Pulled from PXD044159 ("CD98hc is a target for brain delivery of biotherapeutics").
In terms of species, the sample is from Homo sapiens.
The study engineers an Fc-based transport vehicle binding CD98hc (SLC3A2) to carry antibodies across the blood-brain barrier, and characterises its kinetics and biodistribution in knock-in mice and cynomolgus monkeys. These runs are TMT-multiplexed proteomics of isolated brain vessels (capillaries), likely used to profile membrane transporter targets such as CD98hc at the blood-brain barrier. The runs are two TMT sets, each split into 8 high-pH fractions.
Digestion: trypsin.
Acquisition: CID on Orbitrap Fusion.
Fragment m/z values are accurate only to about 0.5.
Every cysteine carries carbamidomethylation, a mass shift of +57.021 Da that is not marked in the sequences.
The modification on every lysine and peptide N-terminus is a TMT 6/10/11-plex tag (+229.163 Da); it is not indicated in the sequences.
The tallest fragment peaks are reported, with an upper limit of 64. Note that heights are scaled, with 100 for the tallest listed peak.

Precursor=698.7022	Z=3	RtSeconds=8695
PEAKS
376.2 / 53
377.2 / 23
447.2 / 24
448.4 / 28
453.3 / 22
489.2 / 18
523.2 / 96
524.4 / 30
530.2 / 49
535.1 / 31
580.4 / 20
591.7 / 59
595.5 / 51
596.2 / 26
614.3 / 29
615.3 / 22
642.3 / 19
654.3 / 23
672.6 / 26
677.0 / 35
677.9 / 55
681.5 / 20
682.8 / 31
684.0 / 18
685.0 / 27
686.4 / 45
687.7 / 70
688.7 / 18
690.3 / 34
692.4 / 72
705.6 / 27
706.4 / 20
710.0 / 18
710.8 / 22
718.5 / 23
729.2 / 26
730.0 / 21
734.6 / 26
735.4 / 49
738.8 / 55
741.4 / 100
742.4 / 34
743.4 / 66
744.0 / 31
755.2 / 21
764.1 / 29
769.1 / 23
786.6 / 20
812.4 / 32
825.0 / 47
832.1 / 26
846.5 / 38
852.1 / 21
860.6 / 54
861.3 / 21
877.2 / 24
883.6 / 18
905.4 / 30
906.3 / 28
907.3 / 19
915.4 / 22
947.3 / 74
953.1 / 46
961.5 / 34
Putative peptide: QDPLVLYMYGAPQDVR 90%
Modified residues: only the fixed ones
Calculated mass: 2093.0819 Da
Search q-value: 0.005
Taxon: Homo sapiens
Precursor neutral mass: 2093.085 Da
Order taken from the database: Q1-L4, V5-M8, P12-R16
Peak assignments:
453.3	y8(2+)
595.5	b8(2+)
614.3	y5
677.0	b9(2+)
705.6	b10(2+)
706.4	y12(2+)
741.4	b11(2+)
905.4	y8